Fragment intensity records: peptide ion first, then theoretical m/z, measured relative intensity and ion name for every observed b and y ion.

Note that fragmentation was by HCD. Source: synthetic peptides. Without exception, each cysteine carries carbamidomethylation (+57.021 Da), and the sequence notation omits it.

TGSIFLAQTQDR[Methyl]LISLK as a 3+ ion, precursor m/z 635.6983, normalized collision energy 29
147.113   5 y1
159.076   17 b2
246.108   16 b3
260.197   4 y2
347.229   4 y3
359.193   3 b4
608.356   8 y10^2+
643.875   49 y11^2+
700.417   49 y12^2+
773.951   100 y13^2+
823.449   3 b15^2+
830.493   17 y14^2+
874.009   23 y15^2+
902.520   7 y16^2+
1286.743   3 y11

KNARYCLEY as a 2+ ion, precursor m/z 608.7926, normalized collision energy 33
182.081   81 y1
311.124   5 y2
314.182   2 b3
317.177   4 b5^2+
397.192   46 b6^2+
424.208   3 y3
453.734   56 b7^2+
470.283   13 b4
518.256   86 b8^2+
584.238   2 y4
633.347   11 b5
793.377   39 b6
903.403   9 y6
906.461   45 b7
974.440   46 y7
1035.504   55 b8
1088.483   100 y8

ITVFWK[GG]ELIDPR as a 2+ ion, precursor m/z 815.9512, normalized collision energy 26
175.119   5 y1
215.139   3 b2
272.172   100 y2
314.207   3 b3
387.199   18 y3
461.276   4 b4
500.283   6 y4
613.367   5 y5
647.355   4 b5
659.351   10 y9^2+
708.885   8 y10^2+
742.409   14 y6
759.409   7 y11^2+
889.493   10 b6
984.547   14 y7
1018.536   4 b7
1131.620   8 b8
1170.627   13 y8
1244.704   17 b9
1317.695   13 y9
1359.731   34 b10

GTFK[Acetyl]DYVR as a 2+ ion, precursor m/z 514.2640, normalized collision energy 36
159.076   10 b2
175.119   31 y1
274.187   10 y2
361.695   7 y5^2+
435.229   11 y6^2+
437.251   53 y3
552.278   100 y4
722.383   95 y5
869.452   47 y6

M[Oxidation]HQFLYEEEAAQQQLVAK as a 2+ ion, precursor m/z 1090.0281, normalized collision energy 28
147.113   4 y1
218.150   29 y2
285.102   100 b2
317.218   28 y3
413.160   68 b3
430.302   24 y4
558.361   15 y5
560.229   56 b4
647.774   5 b10^2+
673.313   74 b5
686.420   26 y6
747.322   6 b12^2+
811.351   13 b13^2+
814.478   26 y7
836.376   44 b6
875.380   30 b14^2+
885.515   37 y8
931.923   33 b15^2+
947.981   7 y16^2+
956.552   41 y9
965.419   29 b7
981.457   21 b16^2+
1016.510   16 y17^2+
1085.595   26 y10
1094.461   20 b8
1214.638   38 y11
1223.504   21 b9
1294.541   18 b10
1343.680   48 y12
1365.578   18 b11
1493.637   9 b12
1506.743   47 y13
1619.828   18 y14
1621.695   4 b13
1766.896   15 y15
1894.954   7 y16

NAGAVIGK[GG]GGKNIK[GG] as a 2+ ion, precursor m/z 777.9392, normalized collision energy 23
186.087   6 b2
243.109   9 b3
261.156   64 y1
314.146   35 b4
374.240   13 y2
413.214   51 b5
488.283   14 y3
526.298   28 b6
616.378   8 y4
621.370   16 y10^2+
647.865   19 b13^2+
656.888   8 y11^2+
673.399   8 y5
685.399   47 y12^2+
720.918   74 y13^2+
730.421   37 y6
825.458   24 b8
882.479   11 b9
972.559   13 y7
1029.580   100 y8
1067.596   16 b11
1142.664   72 y9
1181.639   12 b12
1241.732   16 y10
1294.723   66 b13

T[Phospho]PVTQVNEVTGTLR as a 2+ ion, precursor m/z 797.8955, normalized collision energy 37
175.119   11 y1
279.074   2 b2
288.203   2 y2
378.142   3 b3
446.272   6 y4
547.320   13 y5
609.328   1 y11^2+
646.388   13 y6
707.388   1 y13^2+
775.431   10 y7
889.474   42 y8
949.403   2 b8
988.542   33 y9
1116.601   25 y10
1217.648   100 y11
1316.717   10 y12
1413.770   5 y13

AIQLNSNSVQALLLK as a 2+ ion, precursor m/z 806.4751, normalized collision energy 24
147.113   11 y1
185.128   21 b2
260.197   22 y2
313.187   100 b3
373.281   28 y3
426.271   25 b4
486.365   11 y4
540.314   12 b5
557.402   13 y5
627.346   8 b6
650.385   3 y12^2+
685.461   17 y6
714.414   52 y13^2+
741.389   2 b7
770.956   2 y14^2+
784.529   9 y7
828.421   3 b8
871.561   17 y8
927.489   3 b9
985.604   22 y9
1055.548   2 b10
1072.636   41 y10
1126.585   5 b11
1186.679   68 y11
1239.669   6 b12
1299.763   45 y12
1352.753   4 b13
1427.822   6 y13
1465.837   2 b14

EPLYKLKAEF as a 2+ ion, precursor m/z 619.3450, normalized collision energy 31
166.086   64 y1
227.103   12 b2
295.129   11 y2
340.187   11 b3
366.166   11 y3
449.755   20 y7^2+
472.284   19 b8^2+
494.261   53 y4
503.250   16 b4
506.297   38 y8^2+
536.805   59 b9^2+
554.824   100 y9^2+
607.345   69 y5
735.440   84 y6
744.429   17 b6
898.503   67 y7
943.561   12 b8
1011.587   27 y8
1072.604   9 b9

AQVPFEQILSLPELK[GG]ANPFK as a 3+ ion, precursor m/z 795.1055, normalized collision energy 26
200.103   100 b2
299.171   41 b3
391.234   4 y3
505.277   3 y4
576.314   3 y5
579.319   16 y9^2+
635.861   2 y10^2+
679.377   1 y11^2+
735.919   1 y12^2+
818.452   3 y6
856.491   1 y14^2+
913.478   1 b8
921.012   2 y15^2+
931.536   1 y7
994.546   2 y16^2+
1043.073   95 y17^2+
1060.579   1 y8
1092.607   19 y18^2+
1157.631   25 y9
1270.715   3 y10
1357.747   6 y11
1470.832   4 y12
1583.916   1 y13